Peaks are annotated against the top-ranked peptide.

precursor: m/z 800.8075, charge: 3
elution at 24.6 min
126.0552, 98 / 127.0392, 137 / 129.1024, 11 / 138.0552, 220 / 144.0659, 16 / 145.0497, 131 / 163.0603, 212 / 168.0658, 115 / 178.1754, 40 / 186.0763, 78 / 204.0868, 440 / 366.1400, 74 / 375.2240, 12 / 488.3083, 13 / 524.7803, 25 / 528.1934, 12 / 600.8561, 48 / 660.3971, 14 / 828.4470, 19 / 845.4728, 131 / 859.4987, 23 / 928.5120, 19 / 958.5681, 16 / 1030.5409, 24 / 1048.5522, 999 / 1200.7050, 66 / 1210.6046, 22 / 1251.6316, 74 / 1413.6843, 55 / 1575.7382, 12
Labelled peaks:
ion	m/z
y10²⁺	600.8561
b11	1200.7050
y1-H2O	129.1024
Candidates, best first:
1. IAVEDSVLLLFSLKNFIHTLK	uncertain
Neutral mass: 2399.401 Da

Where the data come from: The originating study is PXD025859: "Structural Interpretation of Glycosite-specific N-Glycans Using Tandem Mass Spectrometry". The study develops StrucGP, an algorithm for interpreting site-specific N-glycan structures on intact glycopeptides from tandem mass spectra. Intact glycopeptides from mouse brain, Drosophila cells and a mixture of four standard glycoproteins were analysed, using different combinations of desalting and enrichment columns and exoglycosidase digestions (sialidase, fucosidase, hexosaminidase, galactosidase) to validate the structure assignments. Experimental condition: organism: Mus musculus; material: brain; treatment: hexosaminidase. The proteins underwent trypsin digestion. Precursors were fragmented using HCD; instrument: Orbitrap Fusion Lumos.